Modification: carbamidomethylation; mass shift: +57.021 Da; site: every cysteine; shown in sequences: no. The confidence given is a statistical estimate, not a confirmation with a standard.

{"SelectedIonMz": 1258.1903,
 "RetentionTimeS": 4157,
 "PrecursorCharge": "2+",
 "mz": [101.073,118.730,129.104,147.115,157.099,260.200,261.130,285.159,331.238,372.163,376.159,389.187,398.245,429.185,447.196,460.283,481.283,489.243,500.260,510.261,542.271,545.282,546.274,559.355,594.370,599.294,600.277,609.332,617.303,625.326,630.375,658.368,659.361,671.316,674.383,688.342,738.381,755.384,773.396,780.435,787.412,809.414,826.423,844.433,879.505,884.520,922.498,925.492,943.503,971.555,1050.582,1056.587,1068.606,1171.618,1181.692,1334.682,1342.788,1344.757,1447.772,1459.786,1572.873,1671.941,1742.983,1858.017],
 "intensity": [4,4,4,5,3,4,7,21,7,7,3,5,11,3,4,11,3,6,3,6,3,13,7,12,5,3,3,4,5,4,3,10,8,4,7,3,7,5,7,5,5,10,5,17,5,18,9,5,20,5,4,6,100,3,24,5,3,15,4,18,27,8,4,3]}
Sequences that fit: {"GVQLM[Oxidation]LDAVLDYLPSPLDVEAIK": "confident"}
Molecular formula: C114H187N25O36S
Monoisotopic mass: 2514.3291 Da
Precursor mass error: +14.7 ppm
Matched intensity: 84%
Backbone bonds with an ion: 20 of 22
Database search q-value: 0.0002
Assignments: 101.07 imm Q, 129.10 a_2, 147.12 y_1, 157.10 b_2, 260.20 y_2, 261.13 int(LM[Oxidation]), 285.16 b_3, 331.24 y_3, 376.16 int(M[Oxidation]LD), 389.19 int(QLM[Oxidation]), 398.25 b_4, 447.20 int(M[Oxidation]LDA), 460.28 y_4, 481.28 b_5-CH4SO, 489.24 int(LM[Oxidation]LD), 510.26 int(PSPLD), 545.28 b_5, 559.36 y_5, 594.37 b_6-CH4SO, 609.33 int(PSPLDV), 625.33 int(PLDVEA), 630.38 a_6, 658.37 b_6, 674.38 y_6, 755.38 b_7-H2O, 773.40 b_7, 780.44 b_8-CH4SO, 826.42 b_8-H2O, 844.43 b_8, 879.51 b_9-CH4SO, 884.52 y_8, 925.49 b_9-H2O, 943.50 b_9, 971.56 y_9, 1056.59 b_10, 1068.61 y_10, 1171.62 b_11, 1181.69 y_11, 1334.68 b_12, 1344.76 y_12, 1447.77 b_13, 1459.79 y_13, 1572.87 y_14, 1671.94 y_15, 1742.98 y_16, 1858.02 y_17

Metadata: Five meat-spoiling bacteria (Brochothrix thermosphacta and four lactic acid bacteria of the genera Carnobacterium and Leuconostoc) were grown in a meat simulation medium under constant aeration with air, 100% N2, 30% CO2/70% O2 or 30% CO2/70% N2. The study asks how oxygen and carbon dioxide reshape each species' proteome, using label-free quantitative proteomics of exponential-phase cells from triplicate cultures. Sample details: material: bacterial cells; medium: meat simulation medium; time: exponential growth phase. The digesting enzyme was trypsin. Precursors were fragmented using HCD; instrument: Q Exactive HF-X.